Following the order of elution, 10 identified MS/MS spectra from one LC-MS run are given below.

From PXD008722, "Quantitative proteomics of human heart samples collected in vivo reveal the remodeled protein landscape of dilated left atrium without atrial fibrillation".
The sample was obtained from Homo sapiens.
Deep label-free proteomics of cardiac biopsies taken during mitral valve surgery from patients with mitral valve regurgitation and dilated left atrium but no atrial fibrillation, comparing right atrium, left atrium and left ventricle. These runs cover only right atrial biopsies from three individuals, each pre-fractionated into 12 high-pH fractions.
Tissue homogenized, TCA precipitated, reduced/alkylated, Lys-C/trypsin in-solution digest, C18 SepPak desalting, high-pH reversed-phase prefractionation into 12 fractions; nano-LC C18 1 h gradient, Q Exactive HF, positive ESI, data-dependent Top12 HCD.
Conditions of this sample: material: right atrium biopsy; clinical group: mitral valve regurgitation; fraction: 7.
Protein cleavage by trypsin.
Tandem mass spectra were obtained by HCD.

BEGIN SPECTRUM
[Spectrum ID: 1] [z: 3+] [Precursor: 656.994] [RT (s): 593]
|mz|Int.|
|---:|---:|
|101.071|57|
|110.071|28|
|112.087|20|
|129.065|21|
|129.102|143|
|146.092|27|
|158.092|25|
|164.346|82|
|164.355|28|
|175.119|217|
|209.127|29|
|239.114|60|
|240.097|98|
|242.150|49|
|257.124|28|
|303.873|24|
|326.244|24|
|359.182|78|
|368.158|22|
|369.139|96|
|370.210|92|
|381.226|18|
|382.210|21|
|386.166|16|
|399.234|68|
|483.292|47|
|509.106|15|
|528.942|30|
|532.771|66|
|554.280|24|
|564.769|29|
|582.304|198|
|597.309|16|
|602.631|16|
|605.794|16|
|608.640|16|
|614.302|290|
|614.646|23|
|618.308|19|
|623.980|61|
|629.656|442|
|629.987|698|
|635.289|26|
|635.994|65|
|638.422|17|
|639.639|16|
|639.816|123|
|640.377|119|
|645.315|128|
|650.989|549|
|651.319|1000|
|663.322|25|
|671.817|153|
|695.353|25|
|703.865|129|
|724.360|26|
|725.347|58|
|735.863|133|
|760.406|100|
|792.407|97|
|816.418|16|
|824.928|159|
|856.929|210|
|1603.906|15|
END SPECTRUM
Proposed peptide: QQELKDVGHRDQM[+15.9949]AAAR
Estimated confidence: 99%
Protein: Catenin alpha-1 (CTNNA1, P35221)
Marked peaks: 175.119: y1 | 663.322: y6 | 564.769: y10 2+ | 614.302: y11 2+ | 671.817: y12 2+ | 735.863: y13 2+ | 792.407: y14 2+ | 856.929: y15 2+ | 257.124: b2 | 386.166: b3 | 158.092: y1-NH3 | 532.771: y10-CH4SO 2+ | 582.304: y11-CH4SO 2+ | 605.794: y11-NH3 2+ | 639.816: y12-CH4SO 2+ | 703.865: y13-CH4SO 2+ | 760.406: y14-CH4SO 2+ | 824.928: y15-CH4SO 2+ | 239.114: b2-H2O | 240.097: b2-NH3 | 368.158: b3-H2O | 369.139: b3-NH3 | 724.360: b6-H2O | 725.347: b6-NH3 | 645.315: b11-NH3 2+ | 101.071: a1 | 650.989: parent-H2O 3+ | 651.319: parent-NH3 3+ | 110.071: imm H | 112.087: imm R-NH3

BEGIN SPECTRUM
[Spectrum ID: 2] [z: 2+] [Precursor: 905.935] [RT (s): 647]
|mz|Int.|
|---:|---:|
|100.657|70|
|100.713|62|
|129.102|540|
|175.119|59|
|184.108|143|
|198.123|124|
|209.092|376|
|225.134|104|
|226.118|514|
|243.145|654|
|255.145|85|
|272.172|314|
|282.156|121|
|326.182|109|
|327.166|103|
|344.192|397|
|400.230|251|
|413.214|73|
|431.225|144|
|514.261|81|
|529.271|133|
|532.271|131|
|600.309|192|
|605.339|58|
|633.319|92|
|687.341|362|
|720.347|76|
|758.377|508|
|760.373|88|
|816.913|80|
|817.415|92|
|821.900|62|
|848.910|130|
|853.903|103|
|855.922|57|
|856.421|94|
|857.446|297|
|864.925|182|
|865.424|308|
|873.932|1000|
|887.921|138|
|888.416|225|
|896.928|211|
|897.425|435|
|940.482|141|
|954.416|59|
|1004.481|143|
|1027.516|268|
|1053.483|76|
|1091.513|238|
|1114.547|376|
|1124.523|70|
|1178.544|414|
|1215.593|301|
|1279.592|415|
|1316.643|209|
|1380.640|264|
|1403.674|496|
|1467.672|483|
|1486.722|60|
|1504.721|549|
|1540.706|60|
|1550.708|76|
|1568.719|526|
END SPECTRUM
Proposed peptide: NKTSTTSSM[+15.9949]VASAEQPR
Estimated confidence: 99%
Marked peaks: 175.119: y1 | 272.172: y2 | 400.230: y3 | 529.271: y4 | 600.309: y5 | 687.341: y6 | 758.377: y7 | 857.446: y8 | 1004.481: y9 | 1091.513: y10 | 1178.544: y11 | 1279.592: y12 | 1380.640: y13 | 1467.672: y14 | 1568.719: y15 | 848.910: y16 2+ | 243.145: b2 | 344.192: b3 | 431.225: b4 | 532.271: b5 | 633.319: b6 | 720.347: b7 | 954.416: b9 | 1053.483: b10 | 1124.523: b11 | 255.145: y2-NH3 | 940.482: y9-CH4SO | 1027.516: y10-CH4SO | 1114.547: y11-CH4SO | 1215.593: y12-CH4SO | 1316.643: y13-CH4SO | 1403.674: y14-CH4SO | 1504.721: y15-CH4SO | 1550.708: y15-H2O | 816.913: y16-CH4SO 2+ | 225.134: b2-H2O | 226.118: b2-NH3 | 326.182: b3-H2O | 327.166: b3-NH3 | 413.214: b4-H2O | 514.261: b5-H2O | 873.932: parent-CH4SO 2+ | 896.928: parent-H2O 2+ | 897.425: parent-NH3 2+ | 817.415: y16-CH4SO 2+ iso1

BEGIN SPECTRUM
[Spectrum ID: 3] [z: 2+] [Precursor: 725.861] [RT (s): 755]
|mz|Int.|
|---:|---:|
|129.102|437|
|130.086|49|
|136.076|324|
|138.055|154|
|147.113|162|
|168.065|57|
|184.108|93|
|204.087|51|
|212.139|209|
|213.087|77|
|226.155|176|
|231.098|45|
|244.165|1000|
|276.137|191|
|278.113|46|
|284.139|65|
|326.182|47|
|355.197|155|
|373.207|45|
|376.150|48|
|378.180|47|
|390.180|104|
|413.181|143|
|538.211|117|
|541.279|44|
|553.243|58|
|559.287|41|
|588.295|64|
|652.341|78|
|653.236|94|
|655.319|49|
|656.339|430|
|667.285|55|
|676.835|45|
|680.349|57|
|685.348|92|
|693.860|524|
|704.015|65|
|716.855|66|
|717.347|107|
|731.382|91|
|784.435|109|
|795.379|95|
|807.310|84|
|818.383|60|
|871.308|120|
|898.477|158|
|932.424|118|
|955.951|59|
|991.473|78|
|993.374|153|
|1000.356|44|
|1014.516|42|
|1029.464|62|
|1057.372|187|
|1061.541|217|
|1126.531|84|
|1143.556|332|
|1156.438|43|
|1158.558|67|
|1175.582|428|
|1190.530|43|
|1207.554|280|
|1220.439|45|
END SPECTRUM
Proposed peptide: M[+15.9949]KNYNKPWEPK
Estimated confidence: 99%
Protein: ATP synthase F(0) complex subunit 8 (MT-ATP8, P03928)
Marked peaks: 147.113: y1 | 244.165: y2 | 373.207: y3 | 559.287: y4 | 656.339: y5 | 784.435: y6 | 898.477: y7 | 1061.541: y8 | 1175.582: y9 | 588.295: y9 2+ | 652.341: y10 2+ | 276.137: b2 | 390.180: b3 | 553.243: b4 | 667.285: b5 | 795.379: b6 | 1207.554: b9 | 129.102: y1-H2O | 130.086: y1-NH3 | 226.155: y2-H2O | 355.197: y3-H2O | 541.279: y4-H2O | 1158.558: y9-NH3 | 212.139: b2-CH4SO | 326.182: b3-CH4SO | 731.382: b6-CH4SO | 1014.516: b8-CH4SO | 1143.556: b9-CH4SO | 1190.530: b9-NH3 | 693.860: parent-CH4SO 2+ | 716.855: parent-H2O 2+ | 717.347: parent-NH3 2+ | 278.113: int NY | 284.139: int PW | 413.181: int PWE | 136.076: imm Y
Further peaks fit a co-eluting peptide: ETYGEM[+15.9949]ADC[+57.0215]C[+57.0215]AK (2+), giving 231.098: b2 | 378.180: y3 | 538.211: y4 | 653.236: y5 | 871.308: y7 | 1000.356: y8 | 1057.372: y9 | 1220.439: y10

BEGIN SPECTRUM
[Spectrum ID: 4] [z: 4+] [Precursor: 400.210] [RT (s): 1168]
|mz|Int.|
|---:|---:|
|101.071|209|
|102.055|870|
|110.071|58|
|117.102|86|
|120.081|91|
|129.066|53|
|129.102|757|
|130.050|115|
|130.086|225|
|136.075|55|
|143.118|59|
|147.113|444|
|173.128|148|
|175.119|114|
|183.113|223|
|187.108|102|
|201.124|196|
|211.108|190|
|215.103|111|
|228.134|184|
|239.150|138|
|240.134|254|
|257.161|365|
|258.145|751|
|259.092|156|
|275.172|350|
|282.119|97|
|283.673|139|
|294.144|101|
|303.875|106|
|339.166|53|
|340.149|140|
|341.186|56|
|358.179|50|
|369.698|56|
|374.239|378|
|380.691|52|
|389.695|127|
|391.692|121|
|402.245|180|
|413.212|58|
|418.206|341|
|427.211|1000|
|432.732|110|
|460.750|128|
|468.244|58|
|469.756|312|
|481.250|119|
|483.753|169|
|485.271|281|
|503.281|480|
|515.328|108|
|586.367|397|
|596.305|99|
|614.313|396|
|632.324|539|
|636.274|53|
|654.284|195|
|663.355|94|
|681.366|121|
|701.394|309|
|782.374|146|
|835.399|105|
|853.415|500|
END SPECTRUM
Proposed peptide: AKGHSLSDGLEEVQK
Estimated confidence: 99%
Protein: Metaxin-2 (MTX2, O75431)
Marked peaks: 147.113: y1 | 275.172: y2 | 374.239: y3 | 503.281: y4 | 632.324: y5 | 257.161: b3 | 481.250: b5 | 681.366: b7 | 341.186: b7 2+ | 853.415: b9 | 427.211: b9 2+ | 483.753: b10 2+ | 129.102: y1-H2O | 130.086: y1-NH3 | 258.145: y2-NH3 | 485.271: y4-H2O | 614.313: y5-H2O | 183.113: b2-NH3 | 239.150: b3-H2O | 240.134: b3-NH3 | 120.081: b3-H2O 2+ | 663.355: b7-H2O | 389.695: b8-H2O 2+ | 835.399: b9-H2O | 418.206: b9-H2O 2+ | 173.128: int SL-CO | 201.124: int SL | 228.134: int VQ | 259.092: int EE | 282.119: int GHS | 101.071: imm Q | 102.055: imm E | 110.071: imm H

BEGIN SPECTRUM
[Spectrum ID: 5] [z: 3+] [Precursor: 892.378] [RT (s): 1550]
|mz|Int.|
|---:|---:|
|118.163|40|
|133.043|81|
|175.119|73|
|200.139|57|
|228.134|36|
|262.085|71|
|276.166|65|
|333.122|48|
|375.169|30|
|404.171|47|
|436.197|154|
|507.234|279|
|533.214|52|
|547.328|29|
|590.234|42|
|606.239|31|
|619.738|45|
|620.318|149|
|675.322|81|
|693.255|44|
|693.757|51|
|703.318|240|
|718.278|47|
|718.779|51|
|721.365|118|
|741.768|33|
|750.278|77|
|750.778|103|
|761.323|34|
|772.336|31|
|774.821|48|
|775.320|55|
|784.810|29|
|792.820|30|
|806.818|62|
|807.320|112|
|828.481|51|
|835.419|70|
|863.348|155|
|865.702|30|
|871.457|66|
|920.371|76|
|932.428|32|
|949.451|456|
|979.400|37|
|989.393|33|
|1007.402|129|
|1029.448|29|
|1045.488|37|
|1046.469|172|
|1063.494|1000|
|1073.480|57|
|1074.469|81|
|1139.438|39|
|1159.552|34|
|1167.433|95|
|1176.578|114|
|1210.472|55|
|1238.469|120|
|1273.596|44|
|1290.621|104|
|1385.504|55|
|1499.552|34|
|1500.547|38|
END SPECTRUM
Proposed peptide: SC[+57.0215]REGIC[+57.0215]GSC[+57.0215]AM[+15.9949]NINGGNTLAC[+57.0215]TR
Estimated confidence: 99%
Protein: Succinate dehydrogenase [ubiquinone] iron-sulfur subunit, mitochondrial (SDHB, P21912)
Marked peaks: 175.119: y1 | 276.166: y2 | 436.197: y3 | 507.234: y4 | 620.318: y5 | 721.365: y6 | 949.451: y9 | 1063.494: y10 | 1176.578: y11 | 1290.621: y12 | 404.171: b3 | 533.214: b4 | 590.234: b5 | 703.318: b6 | 863.348: b7 | 920.371: b8 | 1007.402: b9 | 1167.433: b10 | 1238.469: b11 | 619.738: b11 2+ | 1385.504: b12 | 693.255: b12 2+ | 1499.552: b13 | 750.278: b13 2+ | 806.818: b14 2+ | 932.428: y9-NH3 | 1045.488: y10-H2O | 1046.469: y10-NH3 | 1159.552: y11-NH3 | 1273.596: y12-NH3 | 989.393: b9-H2O | 741.768: b13-NH3 2+ | 675.322: a6 | 1139.438: a10 | 1210.472: a11 | 200.139: int NI-CO | 228.134: int NI | 262.085: int M[+15.9949]N | 333.122: int AM[+15.9949]N | 375.169: int M[+15.9949]NI | 133.043: imm C(cam) | 693.757: b12 2+ iso1 | 750.778: b13 2+ iso1 | 807.320: b14 2+ iso1 | 1500.547: b13 iso1

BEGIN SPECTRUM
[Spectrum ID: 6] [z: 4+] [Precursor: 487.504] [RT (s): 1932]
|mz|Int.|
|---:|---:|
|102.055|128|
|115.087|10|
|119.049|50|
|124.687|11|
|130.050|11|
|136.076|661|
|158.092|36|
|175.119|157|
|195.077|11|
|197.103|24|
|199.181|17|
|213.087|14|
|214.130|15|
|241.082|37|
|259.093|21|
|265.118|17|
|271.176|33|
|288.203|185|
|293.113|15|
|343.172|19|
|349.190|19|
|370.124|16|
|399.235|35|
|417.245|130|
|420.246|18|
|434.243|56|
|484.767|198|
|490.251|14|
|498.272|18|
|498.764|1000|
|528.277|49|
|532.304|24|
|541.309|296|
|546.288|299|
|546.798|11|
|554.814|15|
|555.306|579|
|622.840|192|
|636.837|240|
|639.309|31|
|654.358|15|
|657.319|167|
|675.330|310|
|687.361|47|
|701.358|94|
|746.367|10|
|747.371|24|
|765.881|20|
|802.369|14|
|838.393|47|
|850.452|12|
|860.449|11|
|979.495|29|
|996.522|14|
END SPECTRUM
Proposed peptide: GREPTRVAELYEEELR
Estimated confidence: 99%
Protein: Desmin (DES, P17661)
Marked peaks: 175.119: y1 | 288.203: y2 | 417.245: y3 | 546.288: y4 | 675.330: y5 | 838.393: y6 | 214.130: b2 | 343.172: b3 | 349.190: b6 2+ | 434.243: b8 2+ | 996.522: b9 | 498.764: b9 2+ | 555.306: b10 2+ | 636.837: b11 2+ | 701.358: b12 2+ | 765.881: b13 2+ | 158.092: y1-NH3 | 271.176: y2-NH3 | 399.235: y3-H2O | 528.277: y4-H2O | 657.319: y5-H2O | 197.103: b2-NH3 | 850.452: b8-NH3 | 979.495: b9-NH3 | 490.251: b9-NH3 2+ | 546.798: b10-NH3 2+ | 241.082: int EE-H2O | 259.093: int EE | 265.118: int YE-CO | 293.113: int YE | 654.358: int PTRVAE | 102.055: imm E | 136.076: imm Y

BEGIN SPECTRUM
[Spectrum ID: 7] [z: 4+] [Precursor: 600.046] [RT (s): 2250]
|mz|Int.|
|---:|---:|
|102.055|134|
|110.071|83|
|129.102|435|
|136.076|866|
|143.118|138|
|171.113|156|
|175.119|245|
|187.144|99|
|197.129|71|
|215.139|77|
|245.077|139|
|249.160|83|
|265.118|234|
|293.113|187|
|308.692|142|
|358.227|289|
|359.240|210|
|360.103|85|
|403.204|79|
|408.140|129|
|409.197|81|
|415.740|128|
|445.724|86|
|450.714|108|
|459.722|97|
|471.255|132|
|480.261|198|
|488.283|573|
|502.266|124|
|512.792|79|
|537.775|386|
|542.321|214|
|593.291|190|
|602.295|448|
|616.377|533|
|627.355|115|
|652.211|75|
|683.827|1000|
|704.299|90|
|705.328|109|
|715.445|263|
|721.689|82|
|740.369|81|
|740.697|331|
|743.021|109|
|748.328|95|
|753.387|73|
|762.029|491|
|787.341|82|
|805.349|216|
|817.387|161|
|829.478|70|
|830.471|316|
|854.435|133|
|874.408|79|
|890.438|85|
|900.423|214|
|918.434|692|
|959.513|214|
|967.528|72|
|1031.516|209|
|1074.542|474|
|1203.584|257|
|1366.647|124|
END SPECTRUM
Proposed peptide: LGLM[+15.9949]RDDTIYEDEDVKEAIR
Estimated confidence: 99%
Protein: Cytochrome b-c1 complex subunit 7 (UQCRB, P14927)
Marked peaks: 175.119: y1 | 359.240: y3 | 488.283: y4 | 616.377: y5 | 308.692: y5 2+ | 715.445: y6 | 358.227: y6 2+ | 830.471: y7 | 415.740: y7 2+ | 959.513: y8 | 480.261: y8 2+ | 1074.542: y9 | 537.775: y9 2+ | 1203.584: y10 | 602.295: y10 2+ | 1366.647: y11 | 683.827: y11 2+ | 740.369: y12 2+ | 705.328: y17 3+ | 743.021: y18 3+ | 762.029: y19 3+ | 171.113: b2 | 817.387: b7 | 409.197: b7 2+ | 918.434: b8 | 459.722: b8 2+ | 1031.516: b9 | 471.255: y4-NH3 | 593.291: y10-H2O 2+ | 753.387: b7-CH4SO | 854.435: b8-CH4SO | 900.423: b8-H2O | 450.714: b8-H2O 2+ | 143.118: a2 | 890.438: a8 | 187.144: int TI-CO | 197.129: int TI-H2O | 215.139: int TI | 245.077: int ED | 265.118: int YE-CO | 293.113: int YE | 360.103: int DED | 408.140: int YED | 102.055: imm E | 136.076: imm Y

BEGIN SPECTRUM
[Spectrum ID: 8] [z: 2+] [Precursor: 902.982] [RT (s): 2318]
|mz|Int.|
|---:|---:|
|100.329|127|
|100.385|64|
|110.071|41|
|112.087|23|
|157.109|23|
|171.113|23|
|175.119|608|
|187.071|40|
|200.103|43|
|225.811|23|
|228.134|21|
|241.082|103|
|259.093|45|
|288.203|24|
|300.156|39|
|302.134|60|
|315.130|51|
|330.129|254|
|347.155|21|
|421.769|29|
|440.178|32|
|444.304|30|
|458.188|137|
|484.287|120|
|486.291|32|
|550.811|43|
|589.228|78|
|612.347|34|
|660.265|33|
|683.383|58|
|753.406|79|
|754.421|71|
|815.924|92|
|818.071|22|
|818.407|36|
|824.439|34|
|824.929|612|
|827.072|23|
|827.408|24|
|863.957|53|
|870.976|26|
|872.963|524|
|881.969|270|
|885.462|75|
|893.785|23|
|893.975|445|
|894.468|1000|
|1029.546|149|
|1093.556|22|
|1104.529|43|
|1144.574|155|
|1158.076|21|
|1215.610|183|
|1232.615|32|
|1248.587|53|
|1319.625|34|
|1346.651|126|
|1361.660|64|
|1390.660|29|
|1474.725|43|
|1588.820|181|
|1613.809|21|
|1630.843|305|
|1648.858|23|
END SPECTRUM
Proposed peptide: VAELYEEELRELRR
Estimated confidence: 99%
Protein: Desmin (DES, P17661)
Marked peaks: 175.119: y1 | 444.304: y3 | 486.291: y7 2+ | 550.811: y8 2+ | 753.406: y11 2+ | 171.113: b2 | 300.156: b3 | 1232.615: b10 | 1361.660: b11 | 1630.843: b13 | 815.924: b13 2+ | 157.109: y1-H2O | 1613.809: b13-NH3 | 893.975: parent-H2O 2+ | 894.468: parent-NH3 2+ | 241.082: int EE-H2O | 259.093: int EE | 112.087: imm R-NH3

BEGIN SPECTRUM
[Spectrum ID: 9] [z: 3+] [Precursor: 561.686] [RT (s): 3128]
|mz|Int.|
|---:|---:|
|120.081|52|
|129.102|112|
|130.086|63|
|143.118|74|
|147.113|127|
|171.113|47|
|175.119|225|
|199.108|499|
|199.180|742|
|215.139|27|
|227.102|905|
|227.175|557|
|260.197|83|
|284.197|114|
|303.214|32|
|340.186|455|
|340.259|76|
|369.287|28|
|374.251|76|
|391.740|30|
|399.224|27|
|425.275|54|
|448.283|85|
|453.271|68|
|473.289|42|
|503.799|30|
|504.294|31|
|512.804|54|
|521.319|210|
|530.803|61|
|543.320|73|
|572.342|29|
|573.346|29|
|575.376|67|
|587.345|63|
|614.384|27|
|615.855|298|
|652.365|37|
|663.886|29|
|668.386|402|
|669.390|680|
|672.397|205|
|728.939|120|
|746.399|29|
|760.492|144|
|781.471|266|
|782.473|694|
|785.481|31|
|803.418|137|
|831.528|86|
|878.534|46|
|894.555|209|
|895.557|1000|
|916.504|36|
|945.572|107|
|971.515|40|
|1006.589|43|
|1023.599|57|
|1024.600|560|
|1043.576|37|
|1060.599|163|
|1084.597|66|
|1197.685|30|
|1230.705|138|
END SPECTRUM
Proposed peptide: ILLLGLDNAGKTTLLK
Estimated confidence: 99%
Protein: ADP-ribosylation factor-like protein 3 (ARL3, P36405)
Marked peaks: 147.113: y1 | 260.197: y2 | 575.376: y5 | 760.492: y7 | 831.528: y8 | 945.572: y9 | 473.289: y9 2+ | 1060.599: y10 | 530.803: y10 2+ | 587.345: y11 2+ | 1230.705: y12 | 615.855: y12 2+ | 672.397: y13 2+ | 728.939: y14 2+ | 785.481: y15 2+ | 227.175: b2 | 340.259: b3 | 129.102: y1-H2O | 130.086: y1-NH3 | 1043.576: y10-NH3 | 663.886: y13-NH3 2+ | 199.180: a2 | 284.197: int LLG | 399.224: int LGLD

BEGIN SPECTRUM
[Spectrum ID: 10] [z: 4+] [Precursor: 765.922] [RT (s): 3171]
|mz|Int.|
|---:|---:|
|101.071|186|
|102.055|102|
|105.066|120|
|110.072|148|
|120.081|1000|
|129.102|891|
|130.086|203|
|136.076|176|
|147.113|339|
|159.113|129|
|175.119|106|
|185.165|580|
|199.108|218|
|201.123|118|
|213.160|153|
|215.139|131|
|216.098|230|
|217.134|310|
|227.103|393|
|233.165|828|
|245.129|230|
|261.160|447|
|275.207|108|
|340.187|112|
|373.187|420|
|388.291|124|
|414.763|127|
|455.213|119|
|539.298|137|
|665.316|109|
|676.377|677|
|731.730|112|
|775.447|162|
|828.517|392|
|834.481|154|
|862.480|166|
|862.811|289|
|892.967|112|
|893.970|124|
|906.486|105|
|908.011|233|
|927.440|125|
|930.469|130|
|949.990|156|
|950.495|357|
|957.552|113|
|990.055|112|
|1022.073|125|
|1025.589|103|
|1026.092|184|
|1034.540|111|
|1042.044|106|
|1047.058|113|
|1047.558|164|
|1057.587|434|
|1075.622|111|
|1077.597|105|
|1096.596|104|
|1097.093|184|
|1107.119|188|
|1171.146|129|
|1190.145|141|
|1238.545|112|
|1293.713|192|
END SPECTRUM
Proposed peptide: FLSQPFQVAEVFTGHM[+15.9949]GKLVPLKETIK
Estimated confidence: 90%
Protein: ATP synthase F(1) complex subunit beta, mitochondrial (ATP5F1B, P06576)
Marked peaks: 147.113: y1 | 828.517: y7 | 414.763: y7 2+ | 834.481: y15 2+ | 908.011: y16 2+ | 957.552: y17 2+ | 1022.073: y18 2+ | 1057.587: y19 2+ | 1107.119: y20 2+ | 1171.146: y21 2+ | 862.480: y23 3+ | 261.160: b2 | 129.102: y1-H2O | 130.086: y1-NH3 | 775.447: y14-NH3 2+ | 1025.589: y19-CH4SO 2+ | 930.469: b8-NH3 | 233.165: a2 | 373.187: int QPF | 101.071: imm Q | 102.055: imm E | 110.072: imm H | 120.081: imm F | 862.811: y23 3+ iso1 | 1026.092: y19-CH4SO 2+ iso1